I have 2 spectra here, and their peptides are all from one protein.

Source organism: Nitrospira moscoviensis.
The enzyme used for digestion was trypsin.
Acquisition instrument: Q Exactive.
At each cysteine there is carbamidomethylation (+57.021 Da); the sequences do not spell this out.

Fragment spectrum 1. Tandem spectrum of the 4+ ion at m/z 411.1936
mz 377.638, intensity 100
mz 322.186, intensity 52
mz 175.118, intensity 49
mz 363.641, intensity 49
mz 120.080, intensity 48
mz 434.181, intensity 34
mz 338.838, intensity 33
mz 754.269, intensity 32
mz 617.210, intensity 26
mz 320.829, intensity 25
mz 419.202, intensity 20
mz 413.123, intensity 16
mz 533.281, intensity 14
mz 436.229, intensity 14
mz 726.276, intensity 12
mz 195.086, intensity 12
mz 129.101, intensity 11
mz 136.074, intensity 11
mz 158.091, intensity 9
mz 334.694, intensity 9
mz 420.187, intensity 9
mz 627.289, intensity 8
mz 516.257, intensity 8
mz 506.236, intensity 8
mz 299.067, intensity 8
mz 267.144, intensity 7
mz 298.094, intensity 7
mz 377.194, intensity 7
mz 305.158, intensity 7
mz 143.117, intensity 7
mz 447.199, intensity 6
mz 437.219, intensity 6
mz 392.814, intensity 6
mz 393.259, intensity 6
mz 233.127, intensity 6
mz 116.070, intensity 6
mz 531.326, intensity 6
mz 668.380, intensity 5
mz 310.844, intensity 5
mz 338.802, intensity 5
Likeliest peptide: HCDFGHIIEPNFR
Match confidence: 99%
What each peak is:
mz 377.638, intensity 100, ion b6(2+)
mz 322.186, intensity 52, ion y2
mz 175.118, intensity 49, ion y1
mz 363.641, intensity 49, ion none
mz 120.080, intensity 48, ion imm(F)
mz 434.181, intensity 34, ion b7(2+)
mz 338.838, intensity 33, ion none
mz 754.269, intensity 32, ion b6
mz 617.210, intensity 26, ion b5
mz 320.829, intensity 25, ion none
mz 419.202, intensity 20, ion y3-17
mz 413.123, intensity 16, ion b3
mz 533.281, intensity 14, ion y4
mz 436.229, intensity 14, ion y3
mz 726.276, intensity 12, ion a6
mz 195.086, intensity 12, ion internal GH
mz 129.101, intensity 11, ion none
mz 136.074, intensity 11, ion none
mz 158.091, intensity 9, ion y1-17
mz 334.694, intensity 9, ion none
mz 420.187, intensity 9, ion none
mz 627.289, intensity 8, ion none
mz 516.257, intensity 8, ion y4-17
mz 506.236, intensity 8, ion none
mz 299.067, intensity 8, ion none
mz 267.144, intensity 7, ion y4(2+)
mz 298.094, intensity 7, ion b2
mz 377.194, intensity 7, ion none
mz 305.158, intensity 7, ion y2-17
mz 143.117, intensity 7, ion none
mz 447.199, intensity 6, ion none
mz 437.219, intensity 6, ion none
mz 392.814, intensity 6, ion none
mz 393.259, intensity 6, ion none
mz 233.127, intensity 6, ion none
mz 116.070, intensity 6, ion none
mz 531.326, intensity 6, ion none
mz 668.380, intensity 5, ion none
mz 310.844, intensity 5, ion none
mz 338.802, intensity 5, ion none

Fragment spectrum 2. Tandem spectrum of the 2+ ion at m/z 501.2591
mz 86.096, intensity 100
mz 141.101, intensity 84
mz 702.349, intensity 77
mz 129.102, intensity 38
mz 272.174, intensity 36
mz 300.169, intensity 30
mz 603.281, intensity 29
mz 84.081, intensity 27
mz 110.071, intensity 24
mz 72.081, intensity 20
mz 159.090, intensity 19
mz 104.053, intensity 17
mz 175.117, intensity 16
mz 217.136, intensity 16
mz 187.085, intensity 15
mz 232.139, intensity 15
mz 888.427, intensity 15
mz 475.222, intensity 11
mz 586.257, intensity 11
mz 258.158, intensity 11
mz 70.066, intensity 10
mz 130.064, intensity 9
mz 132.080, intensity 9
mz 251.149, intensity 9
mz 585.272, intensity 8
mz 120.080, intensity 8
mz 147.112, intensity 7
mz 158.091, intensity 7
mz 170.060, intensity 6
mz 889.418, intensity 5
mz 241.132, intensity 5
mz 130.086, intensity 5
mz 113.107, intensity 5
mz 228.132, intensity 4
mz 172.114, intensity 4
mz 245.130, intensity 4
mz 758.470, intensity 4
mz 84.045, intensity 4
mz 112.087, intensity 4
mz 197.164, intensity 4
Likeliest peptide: IWVQNEGR
Match confidence: 99%
What each peak is:
mz 86.096, intensity 100, ion imm(L/I)
mz 141.101, intensity 84, ion none
mz 702.349, intensity 77, ion y6
mz 129.102, intensity 38, ion none
mz 272.174, intensity 36, ion a2
mz 300.169, intensity 30, ion b2
mz 603.281, intensity 29, ion y5
mz 84.081, intensity 27, ion none
mz 110.071, intensity 24, ion none
mz 72.081, intensity 20, ion imm(V)
mz 159.090, intensity 19, ion imm(W)
mz 104.053, intensity 17, ion none
mz 175.117, intensity 16, ion y1
mz 217.136, intensity 16, ion none
mz 187.085, intensity 15, ion none
mz 232.139, intensity 15, ion y2
mz 888.427, intensity 15, ion y7
mz 475.222, intensity 11, ion y4
mz 586.257, intensity 11, ion y5-17
mz 258.158, intensity 11, ion none
mz 70.066, intensity 10, ion none
mz 130.064, intensity 9, ion none
mz 132.080, intensity 9, ion none
mz 251.149, intensity 9, ion none
mz 585.272, intensity 8, ion y5-18
mz 120.080, intensity 8, ion none
mz 147.112, intensity 7, ion none
mz 158.091, intensity 7, ion y1-17
mz 170.060, intensity 6, ion none
mz 889.418, intensity 5, ion none
mz 241.132, intensity 5, ion none
mz 130.086, intensity 5, ion none
mz 113.107, intensity 5, ion none
mz 228.132, intensity 4, ion internal VQ
mz 172.114, intensity 4, ion none
mz 245.130, intensity 4, ion none
mz 758.470, intensity 4, ion none
mz 84.045, intensity 4, ion imm(E-18)
mz 112.087, intensity 4, ion imm(R-17)
mz 197.164, intensity 4, ion none

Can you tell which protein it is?
Uncharacterized protein (NITMOv2_1370, A0A0K2GB31).

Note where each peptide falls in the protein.
IWVQNEGR (74-81), HCDFGHIIEPNFR (136-148).

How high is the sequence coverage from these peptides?
The peptides include 21 of the 232 residues of the protein (9%).